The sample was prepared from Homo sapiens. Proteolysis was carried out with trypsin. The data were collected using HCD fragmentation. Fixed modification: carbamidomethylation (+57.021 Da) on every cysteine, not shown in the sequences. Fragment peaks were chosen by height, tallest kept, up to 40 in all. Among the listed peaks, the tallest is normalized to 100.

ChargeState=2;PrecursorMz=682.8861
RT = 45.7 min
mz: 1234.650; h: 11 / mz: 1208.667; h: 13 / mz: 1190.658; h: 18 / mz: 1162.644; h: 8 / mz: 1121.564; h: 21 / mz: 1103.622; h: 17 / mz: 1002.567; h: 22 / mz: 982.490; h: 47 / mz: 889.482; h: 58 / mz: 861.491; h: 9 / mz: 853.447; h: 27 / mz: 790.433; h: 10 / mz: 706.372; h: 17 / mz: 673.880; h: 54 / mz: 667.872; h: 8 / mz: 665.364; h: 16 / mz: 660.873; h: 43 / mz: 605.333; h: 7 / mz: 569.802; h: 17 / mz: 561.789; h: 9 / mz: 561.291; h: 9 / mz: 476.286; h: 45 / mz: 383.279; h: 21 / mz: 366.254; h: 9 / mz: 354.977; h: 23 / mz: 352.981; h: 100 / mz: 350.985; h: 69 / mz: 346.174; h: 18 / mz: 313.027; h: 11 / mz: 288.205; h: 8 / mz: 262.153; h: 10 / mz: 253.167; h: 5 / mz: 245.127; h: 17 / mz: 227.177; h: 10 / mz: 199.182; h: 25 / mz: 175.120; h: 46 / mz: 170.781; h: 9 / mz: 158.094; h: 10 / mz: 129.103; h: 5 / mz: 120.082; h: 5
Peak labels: 889.482 [b7]; 673.880 [precursor-18^2]; 982.490 [y8]; 175.120 [y1]; 476.286 [y4]; 853.447 [y7]; 199.182 [a2]; 1002.567 [b8]; 1121.564 [y9-17]; 383.279 [b3]; 346.174 [y3-17]; 1190.658 [b10]; 706.372 [y6]; 569.802 [y9^2]; 245.127 [y2-17]; 1103.622 [b9]; 1234.650 [y10-17]; 262.153 [y2]; 227.177 [b2]; 158.094 [y1-17]; 561.789 [y9-17^2 13C]; 561.291 [y9-17^2]; 861.491 [a7]; 366.254 [b3-17]; 605.333 [y5]; 120.082 [F immonium]
Likeliest peptide: ILREFTEITSR [0.99]
Monoisotopic mass: 1363.7460 Da
Error: +8.6 ppm
Matched intensity: 63%
Backbone bonds with an ion: 9 of 10
Species: Homo sapiens
Observed mass: 1363.758 Da
Stretches of unproven order: none